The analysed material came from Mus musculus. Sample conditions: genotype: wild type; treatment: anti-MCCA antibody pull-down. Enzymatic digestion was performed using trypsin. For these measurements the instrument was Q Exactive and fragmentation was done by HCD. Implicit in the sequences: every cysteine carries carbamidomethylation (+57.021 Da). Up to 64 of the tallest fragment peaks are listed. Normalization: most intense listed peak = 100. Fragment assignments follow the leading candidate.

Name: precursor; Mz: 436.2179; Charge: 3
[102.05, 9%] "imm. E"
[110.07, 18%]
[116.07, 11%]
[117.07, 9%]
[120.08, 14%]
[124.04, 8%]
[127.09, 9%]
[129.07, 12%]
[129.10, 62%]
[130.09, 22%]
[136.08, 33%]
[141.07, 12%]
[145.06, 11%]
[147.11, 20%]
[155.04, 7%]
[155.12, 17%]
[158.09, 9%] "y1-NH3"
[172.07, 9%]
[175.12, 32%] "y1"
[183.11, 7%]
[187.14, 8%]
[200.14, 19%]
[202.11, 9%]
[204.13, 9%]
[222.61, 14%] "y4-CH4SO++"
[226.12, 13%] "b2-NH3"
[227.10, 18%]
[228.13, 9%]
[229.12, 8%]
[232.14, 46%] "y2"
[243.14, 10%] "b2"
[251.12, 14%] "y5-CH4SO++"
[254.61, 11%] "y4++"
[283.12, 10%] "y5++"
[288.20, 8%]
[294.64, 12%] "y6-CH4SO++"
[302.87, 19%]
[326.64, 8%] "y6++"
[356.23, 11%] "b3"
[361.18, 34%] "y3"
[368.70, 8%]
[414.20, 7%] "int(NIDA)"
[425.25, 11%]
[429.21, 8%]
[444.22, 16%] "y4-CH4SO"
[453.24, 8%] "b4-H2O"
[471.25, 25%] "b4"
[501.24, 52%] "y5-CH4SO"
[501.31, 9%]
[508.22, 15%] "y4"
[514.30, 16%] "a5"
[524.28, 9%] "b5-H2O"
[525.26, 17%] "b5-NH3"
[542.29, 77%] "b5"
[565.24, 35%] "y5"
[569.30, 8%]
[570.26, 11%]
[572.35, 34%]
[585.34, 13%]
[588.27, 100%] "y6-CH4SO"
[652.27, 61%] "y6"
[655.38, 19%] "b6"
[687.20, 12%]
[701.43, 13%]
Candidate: KNIDALSGM(+15.99)EGR
Probability: 0.99
Precursor mass error: -2.2 ppm; Explained intensity: 57%; Taxon: Mus musculus; Order taken from the database: K1-N2